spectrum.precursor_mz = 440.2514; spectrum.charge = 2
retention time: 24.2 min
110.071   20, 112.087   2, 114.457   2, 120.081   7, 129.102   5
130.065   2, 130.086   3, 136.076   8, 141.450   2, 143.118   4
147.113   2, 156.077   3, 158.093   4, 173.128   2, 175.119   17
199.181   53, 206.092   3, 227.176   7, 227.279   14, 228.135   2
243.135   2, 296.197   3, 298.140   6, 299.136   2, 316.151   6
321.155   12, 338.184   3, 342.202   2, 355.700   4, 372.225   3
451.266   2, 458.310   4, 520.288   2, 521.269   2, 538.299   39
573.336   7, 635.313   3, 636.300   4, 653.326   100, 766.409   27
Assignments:
- 175.119: y1 +R
- 338.184: y2 +Y
- 451.266: y3 +L
- 538.299: y4 +S
- 653.326: y5 +D
- 766.409: y6 +I
- 227.176: b2 +II
- 342.202: b3 +D
- 158.093: y1-17
- 321.155: y2-17
- 520.288: y4-18
- 521.269: y4-17
- 635.313: y5-18
- 636.300: y5-17
- 199.181: a2
- 298.140: int. IDS-18
- 316.151: int. IDS
- 112.087: imm R-17
- 136.076: imm Y
First choice: IIDSLYR (very high, 99%)
Precursor error: +2.4 ppm
Backbone bonds with an ion: 6 of 6
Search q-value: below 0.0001
Residues whose order the peaks leave open: none

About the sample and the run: Protein cleavage by trypsin. Acquired with HCD fragmentation.